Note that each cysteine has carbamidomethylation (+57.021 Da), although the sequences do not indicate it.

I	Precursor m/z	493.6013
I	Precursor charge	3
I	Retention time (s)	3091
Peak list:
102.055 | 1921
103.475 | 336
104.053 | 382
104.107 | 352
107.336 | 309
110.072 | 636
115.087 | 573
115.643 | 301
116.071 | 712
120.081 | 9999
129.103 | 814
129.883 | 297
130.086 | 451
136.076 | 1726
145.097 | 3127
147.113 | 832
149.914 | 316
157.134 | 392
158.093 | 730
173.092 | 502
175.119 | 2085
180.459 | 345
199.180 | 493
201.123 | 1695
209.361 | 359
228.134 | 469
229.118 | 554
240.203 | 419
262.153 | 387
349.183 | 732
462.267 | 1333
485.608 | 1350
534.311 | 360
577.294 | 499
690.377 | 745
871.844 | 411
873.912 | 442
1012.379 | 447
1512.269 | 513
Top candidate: TAFENLLIDLSSR
Probability: 0.99
Mods: none | Calculated mass: 1477.7777 Da | Intensity explained: 65% | Bonds covered: 7 of 12
Peak assignments:
* 102.055 = imm E
* 120.081 = imm F
* 145.097 = a2
* 158.093 = y1-NH3
* 173.092 = b2
* 175.119 = y1
* 201.123 = internal-LS
* 228.134 = internal-NL
* 229.118 = internal-ID
* 262.153 = y2
* 349.183 = y3
* 462.267 = y4
* 577.294 = y5
* 690.377 = y6

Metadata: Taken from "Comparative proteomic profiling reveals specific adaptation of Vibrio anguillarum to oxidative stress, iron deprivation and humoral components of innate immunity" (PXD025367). The sample: organism: Vibrio anguillarum. enzyme=trypsin. MS2 spectra: HCD, acquired on Q Exactive.